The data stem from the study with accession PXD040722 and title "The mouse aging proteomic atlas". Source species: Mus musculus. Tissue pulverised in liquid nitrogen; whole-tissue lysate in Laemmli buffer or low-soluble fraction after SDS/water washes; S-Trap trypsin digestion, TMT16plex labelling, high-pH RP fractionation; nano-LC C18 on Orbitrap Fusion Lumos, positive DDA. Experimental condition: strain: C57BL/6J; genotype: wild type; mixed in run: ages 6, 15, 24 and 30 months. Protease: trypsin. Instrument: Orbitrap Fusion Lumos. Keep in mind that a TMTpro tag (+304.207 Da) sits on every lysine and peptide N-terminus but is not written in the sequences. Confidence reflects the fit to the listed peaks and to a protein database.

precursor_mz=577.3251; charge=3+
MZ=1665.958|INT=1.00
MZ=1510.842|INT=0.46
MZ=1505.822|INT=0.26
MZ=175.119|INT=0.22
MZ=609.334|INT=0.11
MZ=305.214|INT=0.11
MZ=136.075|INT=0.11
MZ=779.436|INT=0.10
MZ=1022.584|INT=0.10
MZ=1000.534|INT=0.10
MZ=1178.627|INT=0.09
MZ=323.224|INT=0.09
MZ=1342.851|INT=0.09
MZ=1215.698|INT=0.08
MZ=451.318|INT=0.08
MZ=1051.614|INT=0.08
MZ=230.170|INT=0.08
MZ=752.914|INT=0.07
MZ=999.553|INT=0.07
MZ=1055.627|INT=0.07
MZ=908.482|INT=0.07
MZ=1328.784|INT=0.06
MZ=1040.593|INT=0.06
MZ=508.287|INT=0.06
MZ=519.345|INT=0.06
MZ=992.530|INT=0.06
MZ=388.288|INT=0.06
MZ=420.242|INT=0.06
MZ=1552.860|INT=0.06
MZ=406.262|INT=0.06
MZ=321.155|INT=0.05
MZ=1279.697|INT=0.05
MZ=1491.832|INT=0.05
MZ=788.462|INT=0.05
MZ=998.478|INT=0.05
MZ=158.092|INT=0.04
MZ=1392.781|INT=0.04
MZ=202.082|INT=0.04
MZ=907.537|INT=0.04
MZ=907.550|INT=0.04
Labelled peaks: 136.075 [imm. Y]; 158.092 [y1-NH3]; 175.119 [y1]; 305.214 [tag ion]; 321.155 [y2-NH3]; 406.262 [b1]; 508.287 [y4]; 519.345 [b2]; 609.334 [y5]; 779.436 [y7]; 908.482 [y8]; 1215.698 [b9-CH4SO]; 1279.697 [b9]; 1328.784 [b10-CH4SO]; 1392.781 [b10]
Best hit: TLM[Oxidation]REGITGLYR (secure)
Modified residues: oxidation on M3 | Elemental formula: C69[13C]7H129N19[15N]2O22S | Error: +1.0 ppm | Share of listed intensity explained: 28% | Backbone bonds with an ion: 9 of 11 | Residues the ladder does not order: M3-R4, G6-I7